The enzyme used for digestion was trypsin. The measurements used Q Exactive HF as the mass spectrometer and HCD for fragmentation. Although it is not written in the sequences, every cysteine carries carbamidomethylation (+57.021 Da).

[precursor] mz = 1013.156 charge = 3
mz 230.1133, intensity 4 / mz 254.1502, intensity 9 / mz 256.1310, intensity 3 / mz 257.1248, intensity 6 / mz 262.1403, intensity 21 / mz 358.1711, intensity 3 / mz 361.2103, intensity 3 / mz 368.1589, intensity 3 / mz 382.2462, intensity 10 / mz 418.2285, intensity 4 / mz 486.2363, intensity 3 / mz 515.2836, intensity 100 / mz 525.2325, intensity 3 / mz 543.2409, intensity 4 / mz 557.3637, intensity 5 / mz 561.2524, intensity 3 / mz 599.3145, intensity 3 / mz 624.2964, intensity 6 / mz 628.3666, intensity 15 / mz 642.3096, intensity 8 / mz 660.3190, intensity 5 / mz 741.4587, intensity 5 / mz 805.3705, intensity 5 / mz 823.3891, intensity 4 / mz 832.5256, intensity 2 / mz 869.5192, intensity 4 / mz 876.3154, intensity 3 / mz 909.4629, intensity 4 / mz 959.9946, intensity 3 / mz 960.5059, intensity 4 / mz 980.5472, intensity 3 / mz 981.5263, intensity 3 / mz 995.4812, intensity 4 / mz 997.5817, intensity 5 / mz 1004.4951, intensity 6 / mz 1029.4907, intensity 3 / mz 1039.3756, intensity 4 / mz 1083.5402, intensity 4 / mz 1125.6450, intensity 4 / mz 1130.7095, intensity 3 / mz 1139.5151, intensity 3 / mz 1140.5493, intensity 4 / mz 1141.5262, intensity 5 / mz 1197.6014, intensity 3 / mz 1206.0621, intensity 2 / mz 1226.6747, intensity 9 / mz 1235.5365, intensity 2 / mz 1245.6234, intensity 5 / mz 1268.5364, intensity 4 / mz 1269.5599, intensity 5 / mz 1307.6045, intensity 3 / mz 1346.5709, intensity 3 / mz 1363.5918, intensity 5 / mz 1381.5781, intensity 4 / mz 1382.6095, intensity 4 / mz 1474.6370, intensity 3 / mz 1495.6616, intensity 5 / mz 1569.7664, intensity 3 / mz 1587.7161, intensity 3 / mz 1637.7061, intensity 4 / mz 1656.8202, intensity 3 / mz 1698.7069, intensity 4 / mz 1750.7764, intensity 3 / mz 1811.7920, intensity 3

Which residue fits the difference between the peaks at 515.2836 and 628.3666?
Subtraction gives 113.0830, which matches the residue mass of leucine or isoleucine (L/I) (113.0841).

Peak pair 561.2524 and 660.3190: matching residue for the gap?
They sit 99.0666 apart, and that matches valine (V) (residue mass 99.0684).

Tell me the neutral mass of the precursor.
From (m/z − 1.00728) × 3 we get 3036.446 Da.

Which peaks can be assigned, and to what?
y2 (262.14); y3 (361.21); y4 (418.23); y5 (515.28); y6 (628.37); y7 (741.46); y8 (869.52); y9 (997.58); y10 (1125.65); y11 (1226.67); y15 (1656.82); b6 (561.25); b7 (660.32); b8 (823.39); b13 (1268.54); b17 (1698.71); b18 (1811.79); y9-NH3 (980.55); b3-H2O (256.13); b6-H2O (543.24); b7-H2O (642.31); b8-H2O (805.37); b14-H2O (1363.59); internal TQ (230.11); internal PGV (254.15); internal QQ (257.12); internal TQQ (358.17); internal PGVK (382.25); internal TQQQ (486.24)

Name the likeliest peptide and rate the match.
{"SSVGETVYGGSDELSDDITQQQLLPGVKD": 0.99}

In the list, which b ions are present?
b6, b7, b8, b13, b17 and b18.

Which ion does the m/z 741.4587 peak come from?
The peak at m/z 741.4587 belongs to y7, i.e. the last 7 residues (LLPGVKD), charge 1+.

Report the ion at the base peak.
m/z 515.2836 is y5: the last 5 residues (PGVKD), charge 1+.

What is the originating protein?
Transcription elongation factor SPT5 (SUPT5H, O00267), residues 148 to 176.